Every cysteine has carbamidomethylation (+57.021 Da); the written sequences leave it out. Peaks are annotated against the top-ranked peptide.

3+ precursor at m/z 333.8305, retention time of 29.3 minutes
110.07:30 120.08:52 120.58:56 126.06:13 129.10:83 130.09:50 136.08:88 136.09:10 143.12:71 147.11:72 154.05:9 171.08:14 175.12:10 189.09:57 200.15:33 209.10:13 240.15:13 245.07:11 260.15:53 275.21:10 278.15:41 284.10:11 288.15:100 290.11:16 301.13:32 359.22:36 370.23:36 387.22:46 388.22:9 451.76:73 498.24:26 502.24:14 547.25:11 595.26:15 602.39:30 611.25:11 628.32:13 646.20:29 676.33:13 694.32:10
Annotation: [(147.11, "y1 +K"), (278.15, "y2 +M"), (498.24, "y4 +GY"), (288.15, "b2 +RM"), (387.22, "b3 +V"), (502.24, "b4 +D"), (129.10, "y1-H2O"), (130.09, "y1-NH3"), (595.26, "y5-H2O"), (694.32, "y6-H2O"), (260.15, "a2"), (359.22, "a3"), (136.08, "Imm-Y")]
Proposed sequence: RMVDGYMK, 99%
PTMs: none
Monoisotopic mass: 998.4678 Da
Matched intensity: 48%
Protein: Histone-lysine N-methyltransferase SMYD1 (SMYD1, Q8NB12)
Position in protein: 376-383
Measured neutral mass: 998.470 Da
Order taken from the database: R1-M2, G5-Y6

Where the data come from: Sample origin: Homo sapiens. Proteolysis: trypsin. Fragment ions were generated by HCD.